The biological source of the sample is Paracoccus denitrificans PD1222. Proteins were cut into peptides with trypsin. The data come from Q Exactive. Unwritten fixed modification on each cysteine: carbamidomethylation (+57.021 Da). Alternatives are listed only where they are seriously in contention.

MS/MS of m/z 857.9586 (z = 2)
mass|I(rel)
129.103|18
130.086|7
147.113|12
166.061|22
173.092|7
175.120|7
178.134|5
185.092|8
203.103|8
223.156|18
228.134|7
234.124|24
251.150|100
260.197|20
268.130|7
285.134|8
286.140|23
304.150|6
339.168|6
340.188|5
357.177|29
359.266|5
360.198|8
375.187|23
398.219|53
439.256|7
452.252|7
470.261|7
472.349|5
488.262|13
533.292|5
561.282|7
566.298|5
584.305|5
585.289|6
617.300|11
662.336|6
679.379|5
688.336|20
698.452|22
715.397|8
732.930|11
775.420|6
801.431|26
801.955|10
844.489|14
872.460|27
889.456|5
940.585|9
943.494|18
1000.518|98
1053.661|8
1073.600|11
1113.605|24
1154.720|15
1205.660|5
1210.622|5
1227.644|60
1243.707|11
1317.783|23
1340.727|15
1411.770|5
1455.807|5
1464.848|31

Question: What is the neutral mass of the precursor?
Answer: Mass (neutral) 1713.903 Da, computed as (m/z − 1.00728) × 2.

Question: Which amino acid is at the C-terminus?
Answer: That is arginine (R).

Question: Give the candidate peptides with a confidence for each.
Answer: TTTAINLGAALAEQGQR, 0.99

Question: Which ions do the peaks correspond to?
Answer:
int. TA: 173.092
y1: 175.120
b2-H2O: 185.092
b2: 203.103
int. IN: 228.134
b3-H2O: 286.140
b3: 304.150
b4-H2O: 357.177
y3: 360.198
b4: 375.187
b5-H2O: 470.261
b6-H2O: 584.305
b6-NH3: 585.289
y5: 617.300
y6: 688.336
b7: 715.397
y8: 872.460
y9: 943.494
y10: 1000.518
y11: 1113.605
b13-NH3: 1210.622
b13: 1227.644
y13: 1340.727
y14: 1411.770
Probably co-isolated: LHFYTLNKPELVLK (2+, m/z 858.00): y1 147.113, b2 251.150, y2 260.197, y3 359.266, b3 398.219, y4 472.349, b4 561.282, b7 889.456, y8 940.585, y9 1053.661, y10 1154.720, y11 1317.783, b12 1455.807, y12 1464.848